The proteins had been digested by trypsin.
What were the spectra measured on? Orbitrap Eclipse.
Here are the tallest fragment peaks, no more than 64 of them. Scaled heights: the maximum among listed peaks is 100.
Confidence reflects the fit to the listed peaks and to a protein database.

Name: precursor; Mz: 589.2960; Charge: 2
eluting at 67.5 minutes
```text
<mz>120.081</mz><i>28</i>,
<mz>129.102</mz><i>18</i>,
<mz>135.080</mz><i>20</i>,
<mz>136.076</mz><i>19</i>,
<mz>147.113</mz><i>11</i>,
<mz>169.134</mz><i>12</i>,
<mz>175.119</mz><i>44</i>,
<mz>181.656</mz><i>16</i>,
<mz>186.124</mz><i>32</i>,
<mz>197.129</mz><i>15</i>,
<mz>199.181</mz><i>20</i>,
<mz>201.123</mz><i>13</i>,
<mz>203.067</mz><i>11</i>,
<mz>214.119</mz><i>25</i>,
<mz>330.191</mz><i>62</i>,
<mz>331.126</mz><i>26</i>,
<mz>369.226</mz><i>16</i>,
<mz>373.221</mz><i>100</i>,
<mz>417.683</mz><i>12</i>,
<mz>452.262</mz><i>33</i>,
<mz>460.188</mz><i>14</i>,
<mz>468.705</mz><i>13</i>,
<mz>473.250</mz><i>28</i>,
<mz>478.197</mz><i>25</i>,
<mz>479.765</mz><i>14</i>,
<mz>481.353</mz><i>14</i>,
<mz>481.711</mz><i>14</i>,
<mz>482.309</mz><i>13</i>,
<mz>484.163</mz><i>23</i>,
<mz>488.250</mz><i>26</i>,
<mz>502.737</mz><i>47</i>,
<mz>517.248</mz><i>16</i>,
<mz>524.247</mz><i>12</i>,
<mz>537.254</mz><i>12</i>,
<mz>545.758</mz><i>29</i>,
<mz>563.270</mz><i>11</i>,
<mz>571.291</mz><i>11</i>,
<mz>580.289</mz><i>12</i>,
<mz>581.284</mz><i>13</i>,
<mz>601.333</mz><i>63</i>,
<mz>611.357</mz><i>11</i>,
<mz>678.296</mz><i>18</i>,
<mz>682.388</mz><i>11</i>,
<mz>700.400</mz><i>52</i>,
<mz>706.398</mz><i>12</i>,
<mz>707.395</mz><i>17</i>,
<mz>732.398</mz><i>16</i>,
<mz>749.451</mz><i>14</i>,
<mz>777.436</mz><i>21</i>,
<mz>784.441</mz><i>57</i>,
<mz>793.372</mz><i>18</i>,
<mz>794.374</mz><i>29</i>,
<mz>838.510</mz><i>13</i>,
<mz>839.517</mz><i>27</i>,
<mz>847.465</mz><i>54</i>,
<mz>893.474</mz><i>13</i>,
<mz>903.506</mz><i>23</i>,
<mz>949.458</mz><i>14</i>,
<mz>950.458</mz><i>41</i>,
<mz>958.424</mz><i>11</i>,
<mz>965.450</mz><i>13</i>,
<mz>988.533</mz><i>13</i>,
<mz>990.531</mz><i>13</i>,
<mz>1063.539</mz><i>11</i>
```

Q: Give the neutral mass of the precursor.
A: 1176.577 Da = 2 × (m/z − 1.00728).

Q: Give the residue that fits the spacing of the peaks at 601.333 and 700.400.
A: The gap amounts to 99.067; the matching residue is valine (V) at residue mass 99.068.

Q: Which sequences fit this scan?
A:
  SDQFVLDPTR (confidence 0.99)

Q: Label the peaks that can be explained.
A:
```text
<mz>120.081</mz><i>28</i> [Imm-F],
<mz>129.102</mz><i>18</i> [unknown],
<mz>135.080</mz><i>20</i> [unknown],
<mz>136.076</mz><i>19</i> [unknown],
<mz>147.113</mz><i>11</i> [unknown],
<mz>169.134</mz><i>12</i> [unknown],
<mz>175.119</mz><i>44</i> [y1],
<mz>181.656</mz><i>16</i> [unknown],
<mz>186.124</mz><i>32</i> [unknown],
<mz>197.129</mz><i>15</i> [unknown],
<mz>199.181</mz><i>20</i> [unknown],
<mz>201.123</mz><i>13</i> [unknown],
<mz>203.067</mz><i>11</i> [b2],
<mz>214.119</mz><i>25</i> [unknown],
<mz>330.191</mz><i>62</i> [unknown],
<mz>331.126</mz><i>26</i> [b3],
<mz>369.226</mz><i>16</i> [unknown],
<mz>373.221</mz><i>100</i> [y3],
<mz>417.683</mz><i>12</i> [unknown],
<mz>452.262</mz><i>33</i> [unknown],
<mz>460.188</mz><i>14</i> [b4-H2O],
<mz>468.705</mz><i>13</i> [unknown],
<mz>473.250</mz><i>28</i> [unknown],
<mz>478.197</mz><i>25</i> [b4],
<mz>479.765</mz><i>14</i> [unknown],
<mz>481.353</mz><i>14</i> [unknown],
<mz>481.711</mz><i>14</i> [unknown],
<mz>482.309</mz><i>13</i> [unknown],
<mz>484.163</mz><i>23</i> [unknown],
<mz>488.250</mz><i>26</i> [y4],
<mz>502.737</mz><i>47</i> [unknown],
<mz>517.248</mz><i>16</i> [unknown],
<mz>524.247</mz><i>12</i> [unknown],
<mz>537.254</mz><i>12</i> [unknown],
<mz>545.758</mz><i>29</i> [unknown],
<mz>563.270</mz><i>11</i> [unknown],
<mz>571.291</mz><i>11</i> [unknown],
<mz>580.289</mz><i>12</i> [parent-H2O++],
<mz>581.284</mz><i>13</i> [unknown],
<mz>601.333</mz><i>63</i> [y5],
<mz>611.357</mz><i>11</i> [unknown],
<mz>678.296</mz><i>18</i> [unknown],
<mz>682.388</mz><i>11</i> [y6-H2O],
<mz>700.400</mz><i>52</i> [y6],
<mz>706.398</mz><i>12</i> [unknown],
<mz>707.395</mz><i>17</i> [unknown],
<mz>732.398</mz><i>16</i> [unknown],
<mz>749.451</mz><i>14</i> [unknown],
<mz>777.436</mz><i>21</i> [unknown],
<mz>784.441</mz><i>57</i> [unknown],
<mz>793.372</mz><i>18</i> [unknown],
<mz>794.374</mz><i>29</i> [unknown],
<mz>838.510</mz><i>13</i> [unknown],
<mz>839.517</mz><i>27</i> [unknown],
<mz>847.465</mz><i>54</i> [y7],
<mz>893.474</mz><i>13</i> [unknown],
<mz>903.506</mz><i>23</i> [unknown],
<mz>949.458</mz><i>14</i> [unknown],
<mz>950.458</mz><i>41</i> [unknown],
<mz>958.424</mz><i>11</i> [unknown],
<mz>965.450</mz><i>13</i> [unknown],
<mz>988.533</mz><i>13</i> [unknown],
<mz>990.531</mz><i>13</i> [unknown],
<mz>1063.539</mz><i>11</i> [unknown]
```

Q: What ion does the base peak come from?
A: That peak, m/z 373.221, is y3: the last 3 residues (PTR), charge 1+.

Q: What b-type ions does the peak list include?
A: b2, b3 and b4.

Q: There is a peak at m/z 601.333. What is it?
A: m/z 601.333 is identified as y5, representing the last 5 residues (LDPTR), charge 1+.